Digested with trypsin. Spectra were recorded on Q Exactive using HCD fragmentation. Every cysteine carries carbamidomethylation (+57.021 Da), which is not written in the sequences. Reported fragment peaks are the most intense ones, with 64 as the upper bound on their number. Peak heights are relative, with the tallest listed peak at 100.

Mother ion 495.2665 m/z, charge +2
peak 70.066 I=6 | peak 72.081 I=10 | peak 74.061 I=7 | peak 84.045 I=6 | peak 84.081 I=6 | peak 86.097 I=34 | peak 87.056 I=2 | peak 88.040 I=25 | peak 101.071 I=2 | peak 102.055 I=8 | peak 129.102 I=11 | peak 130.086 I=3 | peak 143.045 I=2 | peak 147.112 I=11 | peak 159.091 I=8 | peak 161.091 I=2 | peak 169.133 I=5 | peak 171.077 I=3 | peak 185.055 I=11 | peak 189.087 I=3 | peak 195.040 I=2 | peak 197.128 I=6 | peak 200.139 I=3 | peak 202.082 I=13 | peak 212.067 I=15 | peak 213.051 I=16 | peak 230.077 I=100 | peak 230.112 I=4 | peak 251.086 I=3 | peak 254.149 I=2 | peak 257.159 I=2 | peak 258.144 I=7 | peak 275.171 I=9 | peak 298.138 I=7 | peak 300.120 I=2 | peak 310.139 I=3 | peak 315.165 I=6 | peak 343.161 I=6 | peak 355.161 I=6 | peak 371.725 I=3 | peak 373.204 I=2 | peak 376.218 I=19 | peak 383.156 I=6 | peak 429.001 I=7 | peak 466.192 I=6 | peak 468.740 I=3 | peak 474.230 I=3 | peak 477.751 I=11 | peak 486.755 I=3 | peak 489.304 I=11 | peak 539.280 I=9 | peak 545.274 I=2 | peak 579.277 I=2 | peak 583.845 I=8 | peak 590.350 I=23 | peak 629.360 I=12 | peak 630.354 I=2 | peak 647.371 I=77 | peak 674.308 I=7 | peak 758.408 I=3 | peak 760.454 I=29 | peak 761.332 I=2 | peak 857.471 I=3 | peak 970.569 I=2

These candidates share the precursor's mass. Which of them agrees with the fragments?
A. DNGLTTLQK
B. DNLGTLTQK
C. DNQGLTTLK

Answer: B, DNLGTLTQK. b and y ion matches: 6 for A, 9 for B and 3 for C.

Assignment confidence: secure
Ion assignments: 74.06 [imm T] | 84.05 [imm Q-17] | 84.08 [imm K-17] | 86.10 [imm L/I] | 87.06 [imm N] | 88.04 [a1] | 101.07 [imm Q] | 129.10 [y1-18] | 130.09 [y1-17] | 147.11 [y1] | 202.08 [a2] | 212.07 [b2-18] | 213.05 [b2-17] | 230.08 [b2] | 230.11 [internal-TQ] | 257.16 [y2-18] | 258.14 [y2-17] | 275.17 [y2] | 315.17 [a3] | 343.16 [b3] | 371.73 [y7-18^2+] | 376.22 [y3] | 383.16 [b4-17] | 486.76 [prec-17^2+] | 489.30 [y4] | 590.35 [y5] | 629.36 [y6-18] | 647.37 [y6] | 760.45 [y7] | 857.47 [y8-17]